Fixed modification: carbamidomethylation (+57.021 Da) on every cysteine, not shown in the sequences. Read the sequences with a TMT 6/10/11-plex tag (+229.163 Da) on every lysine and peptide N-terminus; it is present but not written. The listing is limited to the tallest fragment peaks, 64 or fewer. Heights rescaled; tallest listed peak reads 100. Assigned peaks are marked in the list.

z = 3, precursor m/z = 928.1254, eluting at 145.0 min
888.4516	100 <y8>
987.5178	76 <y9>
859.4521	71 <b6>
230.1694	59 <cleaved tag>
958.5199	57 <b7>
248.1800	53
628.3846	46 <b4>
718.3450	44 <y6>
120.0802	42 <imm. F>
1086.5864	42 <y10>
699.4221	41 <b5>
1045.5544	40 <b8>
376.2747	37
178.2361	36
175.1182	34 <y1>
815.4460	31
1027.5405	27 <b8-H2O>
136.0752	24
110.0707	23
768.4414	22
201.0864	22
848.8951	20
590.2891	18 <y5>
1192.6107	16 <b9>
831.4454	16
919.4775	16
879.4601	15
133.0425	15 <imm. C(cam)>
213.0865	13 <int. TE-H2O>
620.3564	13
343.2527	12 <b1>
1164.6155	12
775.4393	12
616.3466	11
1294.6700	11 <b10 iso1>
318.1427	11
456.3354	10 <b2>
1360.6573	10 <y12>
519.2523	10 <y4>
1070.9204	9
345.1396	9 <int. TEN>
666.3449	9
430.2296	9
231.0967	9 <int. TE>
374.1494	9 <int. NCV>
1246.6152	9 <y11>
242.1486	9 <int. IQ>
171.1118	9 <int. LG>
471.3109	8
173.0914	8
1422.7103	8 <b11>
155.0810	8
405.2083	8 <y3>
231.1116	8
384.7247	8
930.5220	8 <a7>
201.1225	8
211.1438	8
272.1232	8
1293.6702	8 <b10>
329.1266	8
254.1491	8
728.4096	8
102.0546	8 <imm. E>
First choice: LLGDACVSFTENCVVGIQANTER
Confidence: secure, 99%
Mods: only the fixed ones; Elemental formula: C114[13C]4H193N32[15N]O40S2; Calculated monoisotopic mass: 2781.3629 Da; Bonds covered: 19 of 22; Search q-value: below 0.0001; Protein match: Fumarate hydratase, mitochondrial (FH, A0ABI7WHS5); Location: 444-466; Measured neutral mass: 2781.354 Da; Residues whose order the peaks leave open: G3-D4, G16-I17, T21-E22

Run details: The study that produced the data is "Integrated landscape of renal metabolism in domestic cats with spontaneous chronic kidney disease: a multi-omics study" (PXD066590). Sample source (organism): Felis catus. Recorded for this sample: material: kidney cortex. Peptides were generated by digestion with trypsin. Acquired on Orbitrap Fusion Lumos.